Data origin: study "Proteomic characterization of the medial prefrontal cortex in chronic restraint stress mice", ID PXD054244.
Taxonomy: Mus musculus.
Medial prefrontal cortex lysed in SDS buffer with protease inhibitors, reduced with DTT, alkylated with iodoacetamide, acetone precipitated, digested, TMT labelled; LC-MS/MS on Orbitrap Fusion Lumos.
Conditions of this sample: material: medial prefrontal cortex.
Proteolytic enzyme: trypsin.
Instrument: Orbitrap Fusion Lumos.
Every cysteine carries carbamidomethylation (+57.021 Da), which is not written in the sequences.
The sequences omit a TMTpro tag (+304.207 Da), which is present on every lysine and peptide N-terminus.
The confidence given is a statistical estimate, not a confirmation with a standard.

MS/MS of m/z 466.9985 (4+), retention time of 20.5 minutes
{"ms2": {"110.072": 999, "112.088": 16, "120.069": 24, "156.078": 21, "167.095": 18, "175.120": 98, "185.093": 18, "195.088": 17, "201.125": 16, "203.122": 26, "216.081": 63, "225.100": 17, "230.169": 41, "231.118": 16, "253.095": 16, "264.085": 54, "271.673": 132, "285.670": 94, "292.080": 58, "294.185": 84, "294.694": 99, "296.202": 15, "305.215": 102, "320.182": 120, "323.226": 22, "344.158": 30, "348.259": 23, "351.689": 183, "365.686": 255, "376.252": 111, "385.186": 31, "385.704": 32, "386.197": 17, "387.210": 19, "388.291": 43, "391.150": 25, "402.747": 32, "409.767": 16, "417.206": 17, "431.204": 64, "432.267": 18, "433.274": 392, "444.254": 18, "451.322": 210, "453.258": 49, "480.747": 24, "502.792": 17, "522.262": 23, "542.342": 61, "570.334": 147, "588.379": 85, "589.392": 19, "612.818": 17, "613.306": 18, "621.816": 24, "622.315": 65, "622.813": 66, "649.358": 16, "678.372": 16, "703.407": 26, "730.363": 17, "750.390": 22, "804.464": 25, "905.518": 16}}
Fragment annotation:
mz,ion
110.072,Imm-H
167.095,GH-CO internal
195.088,GH internal
201.125,VT internal
203.122,MV-CO internal
225.100,DH-CO internal
231.118,MV internal
253.095,DH internal
264.085,CM-CO internal
285.670,b3 2+
292.080,CM internal
294.694,y2 2+
305.215,tag ion
348.259,a1
365.686,b4 2+
376.252,b1
391.150,CMV internal
431.204,b5 2+
433.274,b2
444.254,y5-H2O 2+
451.322,y1
453.258,y5 2+
480.747,b6 2+
502.792,y6 2+
522.262,b7-H2O 2+
542.342,a3
570.334,b3
588.379,y2
703.407,y3
730.363,b4
804.464,y4
Matches:
  AGHCMVTTDHK [0.99]
Monoisotopic mass: 1863.9581 Da | Mass error: +3.7 ppm | Cleavages seen: 10 of 10 | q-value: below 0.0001 | Protein match: Trafficking protein particle complex subunit 10 (Trappc10, Q3TLI0) | Position in protein: 912-922 | Protein's organism: Mus musculus